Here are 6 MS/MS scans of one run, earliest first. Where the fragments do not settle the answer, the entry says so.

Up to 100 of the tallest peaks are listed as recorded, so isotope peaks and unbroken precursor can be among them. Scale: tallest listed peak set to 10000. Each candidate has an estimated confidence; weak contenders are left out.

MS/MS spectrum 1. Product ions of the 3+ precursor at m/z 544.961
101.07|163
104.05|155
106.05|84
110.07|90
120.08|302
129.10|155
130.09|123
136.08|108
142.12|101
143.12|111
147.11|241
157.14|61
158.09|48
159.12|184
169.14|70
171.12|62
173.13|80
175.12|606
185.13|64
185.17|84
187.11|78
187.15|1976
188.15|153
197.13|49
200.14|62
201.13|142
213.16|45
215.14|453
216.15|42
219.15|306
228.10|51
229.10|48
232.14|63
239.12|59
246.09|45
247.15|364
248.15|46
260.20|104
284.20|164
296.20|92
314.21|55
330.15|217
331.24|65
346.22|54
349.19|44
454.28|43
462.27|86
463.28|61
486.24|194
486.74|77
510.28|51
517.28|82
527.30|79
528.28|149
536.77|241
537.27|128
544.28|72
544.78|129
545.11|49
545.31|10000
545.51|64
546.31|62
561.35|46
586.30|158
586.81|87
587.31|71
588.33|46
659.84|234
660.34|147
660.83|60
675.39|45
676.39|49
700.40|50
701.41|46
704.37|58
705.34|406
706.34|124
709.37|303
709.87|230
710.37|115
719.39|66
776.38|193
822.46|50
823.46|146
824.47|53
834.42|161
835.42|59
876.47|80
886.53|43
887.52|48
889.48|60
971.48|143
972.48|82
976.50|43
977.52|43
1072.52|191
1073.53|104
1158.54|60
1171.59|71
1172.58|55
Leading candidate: TIVFVTHDMQEALK via the M+1 peak
Conf.: 99%
Matched peaks:
y1 147.11
y2 260.20
y3 331.24
y6 719.39
y7 834.42
y8 971.48
y8 2+ 486.24
y9 1072.52
y9 2+ 536.77
y10 1171.59
y10 2+ 586.30
y11 2+ 659.84
y12 2+ 709.37
b2 215.14
b3 314.21
y1-H2O 129.10
y1-NH3 130.09
b2-H2O 197.13
b3-H2O 296.20
a2 187.15
internal-AL-CO 157.14
internal-VT-CO 173.13
internal-AL 185.13
internal-IV-CO 185.17
internal-VT 201.13
internal-IV 213.16
internal-VF-CO 219.15
internal-TH 239.12
internal-VF 247.15
internal-VFV 346.22
Q immonium 101.07
M immonium 104.05
H immonium 110.07
F immonium 120.08
a2 M+1 188.15
b2 M+1 216.15
internal-VF M+1 248.15
y8 2+ M+1 486.74
y9 2+ M+1 537.27
y10 2+ M+1 586.81
y10 2+ M+2 587.31
y11 2+ M+1 660.34
y11 2+ M+2 660.83
y12 2+ M+1 709.87
y12 2+ M+2 710.37
y7 M+1 835.42
y8 M+1 972.48
y9 M+1 1073.53
y10 M+1 1172.58

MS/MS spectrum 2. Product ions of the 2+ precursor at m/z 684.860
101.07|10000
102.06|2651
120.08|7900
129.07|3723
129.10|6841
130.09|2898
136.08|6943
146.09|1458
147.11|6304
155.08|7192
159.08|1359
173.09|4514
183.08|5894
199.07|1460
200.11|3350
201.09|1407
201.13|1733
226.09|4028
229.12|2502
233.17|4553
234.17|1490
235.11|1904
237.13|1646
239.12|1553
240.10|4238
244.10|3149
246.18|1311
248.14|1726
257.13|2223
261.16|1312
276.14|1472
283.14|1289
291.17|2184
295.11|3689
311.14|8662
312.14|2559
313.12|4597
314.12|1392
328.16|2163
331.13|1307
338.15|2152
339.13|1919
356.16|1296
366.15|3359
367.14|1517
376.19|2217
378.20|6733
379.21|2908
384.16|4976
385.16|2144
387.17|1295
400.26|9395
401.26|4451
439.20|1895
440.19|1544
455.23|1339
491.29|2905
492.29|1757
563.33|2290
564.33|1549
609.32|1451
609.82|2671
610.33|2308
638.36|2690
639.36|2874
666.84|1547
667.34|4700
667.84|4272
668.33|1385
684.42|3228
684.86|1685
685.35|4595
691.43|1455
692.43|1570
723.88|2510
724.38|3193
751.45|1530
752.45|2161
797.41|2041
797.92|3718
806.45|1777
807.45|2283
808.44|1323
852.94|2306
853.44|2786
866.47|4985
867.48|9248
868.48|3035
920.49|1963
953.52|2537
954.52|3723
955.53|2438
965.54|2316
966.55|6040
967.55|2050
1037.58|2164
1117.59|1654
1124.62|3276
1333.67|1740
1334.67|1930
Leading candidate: ENSAVDLFISSGK via the M+2 peak
Conf.: 99%
Matched peaks:
y1 147.11
y3 291.17
y4 378.20
y5 491.29
y6 638.36
y7 751.45
y8 866.47
y9 965.54
b2 244.10
b3 331.13
y1-H2O 129.10
y1-NH3 130.09
b2-H2O 226.09
b3-H2O 313.12
b4-H2O 384.16
a1 102.06
internal-DLF 376.19
F immonium 120.08
b3-H2O M+1 314.12
y4 M+1 379.21
b4-H2O M+1 385.16
y5 M+1 492.29
y6 M+1 639.36
y7 M+1 752.45
y8 M+1 867.48
y8 M+2 868.48
y9 M+1 966.55
y9 M+2 967.55

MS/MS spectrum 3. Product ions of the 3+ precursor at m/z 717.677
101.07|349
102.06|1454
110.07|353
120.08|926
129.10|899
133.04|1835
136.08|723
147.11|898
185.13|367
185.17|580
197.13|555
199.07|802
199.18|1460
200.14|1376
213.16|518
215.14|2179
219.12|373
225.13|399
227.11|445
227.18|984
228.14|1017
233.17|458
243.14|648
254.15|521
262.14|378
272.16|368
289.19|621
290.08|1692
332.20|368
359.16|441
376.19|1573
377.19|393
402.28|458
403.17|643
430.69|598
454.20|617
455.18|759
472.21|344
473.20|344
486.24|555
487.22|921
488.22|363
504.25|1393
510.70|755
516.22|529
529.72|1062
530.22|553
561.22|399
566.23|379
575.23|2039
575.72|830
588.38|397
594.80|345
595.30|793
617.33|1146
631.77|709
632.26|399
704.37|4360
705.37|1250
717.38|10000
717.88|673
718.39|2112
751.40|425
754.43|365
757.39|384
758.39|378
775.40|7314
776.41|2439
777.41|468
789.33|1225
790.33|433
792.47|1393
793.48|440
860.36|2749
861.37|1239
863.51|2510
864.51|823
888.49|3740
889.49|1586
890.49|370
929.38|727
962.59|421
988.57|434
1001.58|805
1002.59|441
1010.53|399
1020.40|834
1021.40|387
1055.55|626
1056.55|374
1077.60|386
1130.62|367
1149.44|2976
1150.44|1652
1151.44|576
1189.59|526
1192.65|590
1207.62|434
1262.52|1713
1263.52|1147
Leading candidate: GGTHYSDAAC[Carbamidomethyl]ELIASIQNDK via the M+1 peak
Conf.: 99%
Matched peaks:
y1 147.11
y2 262.14
y3 376.19
y4 504.25
y5 617.33
y6 704.37
y7 775.40
y8 888.49
y9 1001.58
y10 1130.62
b5 516.22
b8 789.33
b9 860.36
b9 2+ 430.69
b10 1020.40
b10 2+ 510.70
b11 1149.44
b11 2+ 575.23
b12 1262.52
b12 2+ 631.77
y1-H2O 129.10
y3-NH3 359.16
y4-H2O 486.24
y4-NH3 487.22
y7-H2O 757.39
internal-IA 185.13
internal-LI-CO 199.18
internal-EL-CO 215.14
internal-EL-H2O 225.13
internal-LI 227.18
internal-EL 243.14
internal-IAS-H2O 254.15
internal-IAS 272.16
internal-C[Carbamidomethyl]E 290.08
internal-C[Carbamidomethyl]EL 403.17
Q immonium 101.07
E immonium 102.06
H immonium 110.07
C(cam) immonium 133.04
Y immonium 136.08
y3 M+1 377.19
y4-NH3 M+1 488.22
b11 2+ M+1 575.72
b12 2+ M+1 632.26
y6 M+1 705.37
y7 M+1 776.41
y7 M+2 777.41
b8 M+1 790.33
b9 M+1 861.37
y8 M+1 889.49
y8 M+2 890.49
y9 M+1 1002.59
b10 M+1 1021.40
b11 M+1 1150.44
b11 M+2 1151.44
b12 M+1 1263.52

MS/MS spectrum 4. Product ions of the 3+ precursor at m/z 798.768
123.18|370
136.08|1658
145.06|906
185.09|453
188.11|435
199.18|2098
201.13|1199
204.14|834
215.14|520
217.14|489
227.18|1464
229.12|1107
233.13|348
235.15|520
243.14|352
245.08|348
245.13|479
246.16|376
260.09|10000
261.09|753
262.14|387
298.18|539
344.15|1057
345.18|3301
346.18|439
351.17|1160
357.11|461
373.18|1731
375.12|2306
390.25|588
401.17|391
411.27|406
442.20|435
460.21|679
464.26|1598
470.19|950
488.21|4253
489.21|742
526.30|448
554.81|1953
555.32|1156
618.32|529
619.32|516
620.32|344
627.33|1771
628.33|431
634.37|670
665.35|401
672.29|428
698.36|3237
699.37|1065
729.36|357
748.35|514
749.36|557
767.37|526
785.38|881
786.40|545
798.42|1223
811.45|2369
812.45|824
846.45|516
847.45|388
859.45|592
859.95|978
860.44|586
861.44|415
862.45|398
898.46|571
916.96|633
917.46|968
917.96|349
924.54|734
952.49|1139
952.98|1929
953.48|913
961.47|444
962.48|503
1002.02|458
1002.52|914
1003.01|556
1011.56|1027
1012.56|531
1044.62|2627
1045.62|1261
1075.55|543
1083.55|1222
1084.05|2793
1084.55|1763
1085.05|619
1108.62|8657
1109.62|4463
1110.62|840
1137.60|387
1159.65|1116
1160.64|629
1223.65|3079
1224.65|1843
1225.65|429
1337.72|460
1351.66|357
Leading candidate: IIYVADFIEPNRDFPGVAEAR via the M+2 peak
Conf.: 90%
Matched peaks:
y2 246.16
y3 2+ 188.11
y8 846.45
y9 961.47
y13 2+ 729.36
y15 2+ 859.45
y16 2+ 916.96
y17 2+ 952.49
y18 2+ 1002.02
y19 2+ 1083.55
b2 227.18
b3 390.25
a2 199.18
Y immonium 136.08
y8 M+1 847.45
y15 2+ M+1 859.95
y16 2+ M+1 917.46
y16 2+ M+2 917.96
y17 2+ M+1 952.98
y17 2+ M+2 953.48
y9 M+1 962.48
y18 2+ M+1 1002.52
y18 2+ M+2 1003.01
y19 2+ M+1 1084.05
y19 2+ M+2 1084.55
y19 2+ M+3 1085.05

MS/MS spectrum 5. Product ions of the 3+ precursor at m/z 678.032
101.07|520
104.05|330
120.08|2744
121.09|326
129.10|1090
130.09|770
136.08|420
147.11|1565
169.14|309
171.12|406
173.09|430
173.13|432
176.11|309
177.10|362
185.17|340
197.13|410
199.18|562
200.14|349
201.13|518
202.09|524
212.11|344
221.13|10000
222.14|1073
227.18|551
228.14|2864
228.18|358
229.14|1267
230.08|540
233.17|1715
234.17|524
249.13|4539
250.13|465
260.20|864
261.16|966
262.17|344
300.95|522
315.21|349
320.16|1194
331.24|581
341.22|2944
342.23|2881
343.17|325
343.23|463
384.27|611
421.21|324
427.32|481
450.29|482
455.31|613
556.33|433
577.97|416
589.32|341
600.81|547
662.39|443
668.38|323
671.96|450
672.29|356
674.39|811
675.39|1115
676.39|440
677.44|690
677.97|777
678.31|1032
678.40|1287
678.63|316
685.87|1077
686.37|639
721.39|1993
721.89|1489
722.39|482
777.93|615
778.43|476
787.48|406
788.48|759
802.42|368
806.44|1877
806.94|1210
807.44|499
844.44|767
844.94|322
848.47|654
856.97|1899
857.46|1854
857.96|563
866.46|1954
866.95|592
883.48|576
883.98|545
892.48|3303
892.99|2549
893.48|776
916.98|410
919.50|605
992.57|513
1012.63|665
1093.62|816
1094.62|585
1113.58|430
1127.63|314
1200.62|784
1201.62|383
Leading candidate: TFATGIAGISH[Carbamidomethyl]AADSLMAIK
Conf.: 75%
Matched peaks:
y1 147.11
y2 260.20
y3 331.24
y8 848.47
y11 1200.62
y11 2+ 600.81
y13 2+ 685.87
y14 2+ 721.39
y15 2+ 777.93
y16 2+ 806.44
y17 2+ 856.97
y18 2+ 892.48
b2 249.13
b3 320.16
b4 421.21
b10 919.50
b11 1113.58
y1-H2O 129.10
y1-NH3 130.09
y18-H2O 2+ 883.48
a2 221.13
internal-GI 171.12
internal-AT 173.09
internal-IS-CO 173.13
internal-IS 201.13
M immonium 104.05
F immonium 120.08
F immonium M+1 121.09
a2 M+1 222.14
b2 M+1 250.13
y13 2+ M+1 686.37
y14 2+ M+1 721.89
y14 2+ M+2 722.39
y15 2+ M+1 778.43
y16 2+ M+1 806.94
y17 2+ M+1 857.46
y17 2+ M+2 857.96
y18-H2O 2+ M+1 883.98
y18 2+ M+1 892.99
y18 2+ M+2 893.48
y11 M+1 1201.62

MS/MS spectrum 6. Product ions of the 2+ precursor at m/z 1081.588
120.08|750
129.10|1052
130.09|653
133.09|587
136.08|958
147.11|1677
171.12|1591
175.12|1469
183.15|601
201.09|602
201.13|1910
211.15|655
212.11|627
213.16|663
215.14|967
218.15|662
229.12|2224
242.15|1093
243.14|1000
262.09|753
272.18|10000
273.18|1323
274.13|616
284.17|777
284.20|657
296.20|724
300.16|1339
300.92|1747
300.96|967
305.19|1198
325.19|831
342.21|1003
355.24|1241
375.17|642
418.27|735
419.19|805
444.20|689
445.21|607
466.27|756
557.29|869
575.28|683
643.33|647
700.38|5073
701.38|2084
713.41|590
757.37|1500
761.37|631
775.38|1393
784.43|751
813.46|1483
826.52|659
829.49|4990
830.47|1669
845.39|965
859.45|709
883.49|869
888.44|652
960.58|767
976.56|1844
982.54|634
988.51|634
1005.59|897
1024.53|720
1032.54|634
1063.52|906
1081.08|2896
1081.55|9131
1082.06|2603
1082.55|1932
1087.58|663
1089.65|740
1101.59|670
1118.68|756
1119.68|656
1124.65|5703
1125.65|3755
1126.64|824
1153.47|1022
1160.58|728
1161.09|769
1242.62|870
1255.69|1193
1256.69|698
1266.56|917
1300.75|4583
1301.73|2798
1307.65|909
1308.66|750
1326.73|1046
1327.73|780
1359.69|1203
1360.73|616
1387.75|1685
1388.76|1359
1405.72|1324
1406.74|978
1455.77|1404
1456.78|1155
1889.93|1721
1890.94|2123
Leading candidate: DLLN[Deamidated]GNFSPNLFPNSLISAK
Conf.: 75%
Could also be: DLLNGNFSPNLFPNSLISAK via the M+1 peak 10%
A deamidated peptide is hard to tell from a heavier isotope of the unmodified one.
Matched peaks for the leading candidate:
y1 147.11
y2 218.15
y3 305.19
y4 418.27
y8 829.49
y9 976.56
y10 1089.65
y12 1300.75
y13 1387.75
b2 229.12
b3 342.21
b7 775.38
y1-H2O 129.10
y1-NH3 130.09
b7-H2O 757.37
b8-NH3 845.39
a2 201.13
internal-PNL 325.19
F immonium 120.08
y13 M+1 1388.76

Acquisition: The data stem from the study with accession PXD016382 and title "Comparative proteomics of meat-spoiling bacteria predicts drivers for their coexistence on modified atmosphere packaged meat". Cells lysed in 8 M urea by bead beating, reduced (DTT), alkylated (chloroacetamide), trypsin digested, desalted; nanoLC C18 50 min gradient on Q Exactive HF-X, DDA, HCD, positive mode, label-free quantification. The sample: material: bacterial cells; medium: meat simulation medium; time: exponential growth phase. The proteins had been digested by trypsin. Spectra were recorded on Q Exactive HF-X using HCD fragmentation.